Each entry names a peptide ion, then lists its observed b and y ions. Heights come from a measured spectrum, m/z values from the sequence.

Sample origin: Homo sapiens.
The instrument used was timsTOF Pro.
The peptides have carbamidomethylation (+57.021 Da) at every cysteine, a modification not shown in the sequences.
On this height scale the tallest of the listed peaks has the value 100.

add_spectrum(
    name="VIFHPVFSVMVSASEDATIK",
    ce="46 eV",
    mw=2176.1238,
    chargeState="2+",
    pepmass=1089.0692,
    mz_array=[497.287,693.408,763.383,921.452,1026.577,1151.561],
    intensity_array=[71,23,53,100,41,66],
    assignment=["b4","b6","y7","y9","b9","y11"]
)

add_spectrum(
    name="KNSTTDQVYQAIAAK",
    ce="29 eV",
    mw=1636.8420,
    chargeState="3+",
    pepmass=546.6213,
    mz_array=[218.150,431.225,473.308,532.273,601.367,647.299,698.359,764.430,775.358,863.499,874.427],
    intensity_array=[79,100,31,48,41,25,44,33,38,98,60],
    assignment=["y2","b4","y5","b5","y6","b6","y13++","y7","b7","y8","b8"]
)

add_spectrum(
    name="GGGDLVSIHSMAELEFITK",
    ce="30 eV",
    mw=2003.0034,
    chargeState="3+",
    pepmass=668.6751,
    mz_array=[400.183,637.356,653.329,750.440,753.387,802.921,879.482,916.977,950.519,1168.592],
    intensity_array=[65,74,98,40,59,98,46,100,45,43],
    assignment=["b5","y5","y11++","y6","y13++","y14++","y7","y16++","y8","y10"]
)

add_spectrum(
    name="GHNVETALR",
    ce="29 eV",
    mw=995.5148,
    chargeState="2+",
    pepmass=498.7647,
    mz_array=[195.088,309.131,359.240,460.288,589.330,688.399,709.326,802.442],
    intensity_array=[85,100,78,58,62,49,40,64],
    assignment=["b2","b3","y3","y4","y5","y6","b7","y7"]
)

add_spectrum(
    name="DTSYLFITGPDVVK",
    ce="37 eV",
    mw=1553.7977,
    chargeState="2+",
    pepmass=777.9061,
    mz_array=[246.181,304.114,467.177,557.329,580.261,614.351,715.398,727.330,828.483,840.414,941.461,975.551,998.483,1088.635,1095.536,1251.698,1338.730],
    intensity_array=[20,32,16,23,42,70,69,30,53,12,11,100,9,29,17,11,10],
    assignment=["y2","b3","b4","y5","b5","y6","y7","b6","y8","b7","b8","y9","b9","y10","b10","y11","y12"]
)

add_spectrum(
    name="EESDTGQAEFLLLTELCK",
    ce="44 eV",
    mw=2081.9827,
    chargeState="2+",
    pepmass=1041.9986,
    mz_array=[420.228,461.151,562.199,650.318,747.279,763.402,818.316,876.486,947.359,989.570,1094.427,1136.638,1207.511,1265.681,1320.595,1336.718,1464.777,1521.798],
    intensity_array=[100,70,57,84,77,73,50,42,74,70,65,42,50,67,34,53,63,39],
    assignment=["y3","b4","b5","y5","b7","y6","b8","y7","b9","y8","b10","y9","b11","y10","b12","y11","y12","y13"]
)

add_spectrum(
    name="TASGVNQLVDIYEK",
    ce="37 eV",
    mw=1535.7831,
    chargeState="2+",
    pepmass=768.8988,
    mz_array=[276.155,416.214,439.219,530.257,552.303,658.315,667.330,766.398,771.400,870.468,879.482,985.495,1007.541,1098.579,1121.584,1220.652,1261.642,1277.674,1364.706],
    intensity_array=[17,48,21,24,53,47,100,23,31,24,34,22,22,32,30,4,23,21,15],
    assignment=["y2","b5","y3","b6","y4","b7","y5","y6","b8","b9","y7","b10","y8","b11","y9","y10","b12","y11","y12"]
)

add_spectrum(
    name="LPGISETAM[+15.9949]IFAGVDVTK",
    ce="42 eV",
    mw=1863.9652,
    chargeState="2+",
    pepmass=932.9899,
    mz_array=[248.160,381.250,462.256,597.324,689.383,698.372,769.409,836.451,916.444,949.535,1029.529,1167.608,1597.814],
    intensity_array=[100,40,53,80,76,72,85,62,60,98,45,41,32],
    assignment=["y2","b4","y4","b6","y7","b7","b8","y8","b9","y9","b10","y11","y15"]
)

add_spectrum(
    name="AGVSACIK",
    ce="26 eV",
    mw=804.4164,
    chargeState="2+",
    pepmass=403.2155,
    mz_array=[420.228,491.265,546.234,578.297,677.365,734.387],
    intensity_array=[18,19,29,100,5,12],
    assignment=["y3","y4","b6","y5","y6","y7"]
)

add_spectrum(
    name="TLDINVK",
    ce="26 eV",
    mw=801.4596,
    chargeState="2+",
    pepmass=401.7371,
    mz_array=[246.181,330.166,360.224,473.308,588.335,701.419],
    intensity_array=[28,23,21,28,100,19],
    assignment=["y2","b3","y3","y4","y5","y6"]
)

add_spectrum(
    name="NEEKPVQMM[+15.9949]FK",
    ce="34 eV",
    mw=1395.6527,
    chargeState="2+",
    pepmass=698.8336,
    mz_array=[373.135,441.217,598.283,697.352,700.316,896.437],
    intensity_array=[78,100,77,87,94,96],
    assignment=["b3","y3","b5","b6","y5","y7"]
)

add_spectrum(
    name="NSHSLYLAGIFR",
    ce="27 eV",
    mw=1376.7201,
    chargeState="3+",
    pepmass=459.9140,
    mz_array=[322.187,339.141,426.173,435.271,492.293,539.257,563.330,676.414,702.321,815.405],
    intensity_array=[45,45,39,67,100,28,37,78,6,29],
    assignment=["y2","b3","b4","y3","y4","b5","y5","y6","b6","b7"]
)